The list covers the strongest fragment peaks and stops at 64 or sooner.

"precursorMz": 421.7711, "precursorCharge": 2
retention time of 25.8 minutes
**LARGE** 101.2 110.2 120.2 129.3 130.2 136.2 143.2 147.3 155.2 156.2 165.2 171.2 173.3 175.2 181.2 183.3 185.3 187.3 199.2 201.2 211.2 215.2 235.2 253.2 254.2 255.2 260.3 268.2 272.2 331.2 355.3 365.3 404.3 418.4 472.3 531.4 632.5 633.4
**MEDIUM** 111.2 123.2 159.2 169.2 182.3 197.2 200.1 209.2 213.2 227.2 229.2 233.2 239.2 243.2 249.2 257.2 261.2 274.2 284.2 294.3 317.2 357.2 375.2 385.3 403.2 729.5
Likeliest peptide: LPTISALK
Assignment confidence: 0.99
Modifications: none
Molecular formula: C39H71N9O11
Theoretical neutral mass: 841.5273 Da
Mass error: +0.4 ppm
Intensity explained: 22%
Backbone bonds with an ion: 7 of 7
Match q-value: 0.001
Protein: Apolipophorins (LOC408961, A0A7M7SQ18)
Residues: 2773-2780
Observed mass: 841.528 Da
Explained peaks:
147.3 y1
183.3 a2
632.5 y6
365.3 y7 2+
260.3 y2
418.4 y4
211.2 b2
531.4 y5
331.2 y3
294.3 b3-H2O
284.2 a3
243.2 y2-NH3
729.5 y7

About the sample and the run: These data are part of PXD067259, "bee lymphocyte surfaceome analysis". Material from Apis mellifera was analysed. Proteins were cut into peptides with trypsin. The instrument was Orbitrap Exploris 240, and the fragmentation method was HCD. Fragment tolerance: 0.5 m/z.